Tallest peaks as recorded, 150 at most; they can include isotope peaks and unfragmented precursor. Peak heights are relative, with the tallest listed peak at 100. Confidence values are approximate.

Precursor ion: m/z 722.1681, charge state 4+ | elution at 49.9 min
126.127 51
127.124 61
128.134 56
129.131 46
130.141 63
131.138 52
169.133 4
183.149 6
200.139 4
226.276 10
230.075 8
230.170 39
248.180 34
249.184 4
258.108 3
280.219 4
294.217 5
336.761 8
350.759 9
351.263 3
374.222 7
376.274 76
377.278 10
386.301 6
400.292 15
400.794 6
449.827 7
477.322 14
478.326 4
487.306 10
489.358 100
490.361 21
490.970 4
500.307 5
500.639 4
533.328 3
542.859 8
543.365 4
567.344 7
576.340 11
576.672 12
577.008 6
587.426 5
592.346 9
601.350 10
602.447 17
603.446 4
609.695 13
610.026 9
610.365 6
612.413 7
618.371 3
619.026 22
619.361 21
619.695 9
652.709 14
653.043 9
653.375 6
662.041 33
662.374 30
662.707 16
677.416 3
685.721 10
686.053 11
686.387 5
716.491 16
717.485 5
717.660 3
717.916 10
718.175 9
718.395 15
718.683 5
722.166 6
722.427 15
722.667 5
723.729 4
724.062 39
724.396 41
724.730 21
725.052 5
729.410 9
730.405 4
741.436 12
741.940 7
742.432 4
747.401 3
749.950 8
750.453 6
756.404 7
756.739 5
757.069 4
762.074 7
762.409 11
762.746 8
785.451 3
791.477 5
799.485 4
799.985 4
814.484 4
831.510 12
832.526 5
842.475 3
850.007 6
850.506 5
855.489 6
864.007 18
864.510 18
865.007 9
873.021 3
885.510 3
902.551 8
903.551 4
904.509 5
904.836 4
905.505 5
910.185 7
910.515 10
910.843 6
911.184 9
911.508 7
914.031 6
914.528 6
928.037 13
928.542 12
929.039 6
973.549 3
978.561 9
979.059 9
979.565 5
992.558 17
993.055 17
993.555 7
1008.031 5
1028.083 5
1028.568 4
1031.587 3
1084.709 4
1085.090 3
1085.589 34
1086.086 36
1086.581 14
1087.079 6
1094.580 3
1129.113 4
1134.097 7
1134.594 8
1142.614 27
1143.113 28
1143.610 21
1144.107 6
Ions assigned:
* 126.127 = reporter
* 127.124 = reporter
* 128.134 = reporter
* 129.131 = reporter
* 130.141 = reporter
* 131.138 = reporter
* 230.075 = internal DN
* 230.170 = intact tag
* 258.108 = internal EQ
* 294.217 = b1²⁺
* 350.759 = b2²⁺
* 351.263 = b2²⁺ isotope
* 376.274 = y1
* 377.278 = y1 isotope
* 400.292 = b3²⁺
* 400.794 = b3²⁺ isotope
* 449.827 = b4²⁺
* 489.358 = y2
* 490.361 = y2 isotope
* 500.307 = b9³⁺
* 500.639 = b9³⁺ isotope
* 533.328 = b10³⁺
* 542.859 = b6²⁺
* 543.365 = b6²⁺ isotope
* 576.340 = b11³⁺
* 576.672 = b11³⁺ isotope
* 577.008 = b11³⁺ 2nd isotope
* 587.426 = b1
* 602.447 = y3
* 603.446 = y3 isotope
* 619.026 = b12³⁺
* 619.361 = b12³⁺ isotope
* 619.695 = b12³⁺ 2nd isotope
* 662.041 = b13³⁺
* 662.374 = b13³⁺ isotope
* 662.707 = b13³⁺ 2nd isotope
* 685.721 = b14³⁺
* 686.053 = b14³⁺ isotope
* 686.387 = b14³⁺ 2nd isotope
* 716.491 = y4
* 717.660 = p-H2O⁴⁺
* 717.916 = p-NH3⁴⁺
* 722.166 = p⁴⁺
* 724.062 = b15³⁺
* 724.396 = b15³⁺ isotope
* 724.730 = b15³⁺ 2nd isotope
* 741.436 = b9-NH3²⁺
* 741.940 = b9-NH3²⁺ isotope
* 749.950 = b9²⁺
* 750.453 = b9²⁺ isotope
* 762.074 = b16³⁺
* 762.409 = b16³⁺ isotope
* 762.746 = b16³⁺ 2nd isotope
* 799.485 = b10²⁺
* 799.985 = b10²⁺ isotope
* 814.484 = y5-NH3
* 831.510 = y5
* 855.489 = b11-NH3²⁺
* 864.007 = b11²⁺
* 864.510 = b11²⁺ isotope
* 865.007 = b11²⁺ 2nd isotope
* 902.551 = y6
* 903.551 = y6 isotope
* 928.037 = b12²⁺
* 928.542 = b12²⁺ isotope
* 929.039 = b12²⁺ 2nd isotope
* 992.558 = b13²⁺
* 993.055 = b13²⁺ isotope
* 993.555 = b13²⁺ 2nd isotope
* 1028.083 = b14²⁺
* 1031.587 = y7
* 1084.709 = b6
* 1085.589 = b15²⁺
* 1086.086 = b15²⁺ isotope
* 1086.581 = b15²⁺ 2nd isotope
* 1087.079 = b15²⁺ 3rd isotope
* 1134.097 = b16-NH3²⁺
* 1134.594 = b16-NH3²⁺ isotope
* 1142.614 = b16²⁺
* 1143.113 = b16²⁺ isotope
* 1143.610 = b16²⁺ 2nd isotope
* 1144.107 = b16²⁺ 3rd isotope
Proposed sequence: (+229.16)-K(+229.16)LVVADREEVEQEADNILK(+229.16)
Confidence: 0.99
Modifications: a TMT 6/10/11-plex tag on the N-terminus, a TMT 6/10/11-plex tag on K1 and a TMT 6/10/11-plex tag on K19
Theoretical neutral mass: 2884.6478 Da
Share of listed intensity explained: 76%
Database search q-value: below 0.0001

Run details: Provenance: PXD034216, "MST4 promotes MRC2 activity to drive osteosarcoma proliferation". The sample was sourced from Homo sapiens. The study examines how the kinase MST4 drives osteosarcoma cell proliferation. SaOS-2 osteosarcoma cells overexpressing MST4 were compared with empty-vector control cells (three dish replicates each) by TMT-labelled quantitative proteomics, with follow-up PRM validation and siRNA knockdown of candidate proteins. Sample conditions: strain: SaOS-2; material: osteosarcoma cells; tmt mix: MST4 overexpression and empty vector control, three replicates each. Enzymatic digestion was performed using trypsin. The spectra come from Orbitrap Fusion, and fragmentation was by HCD.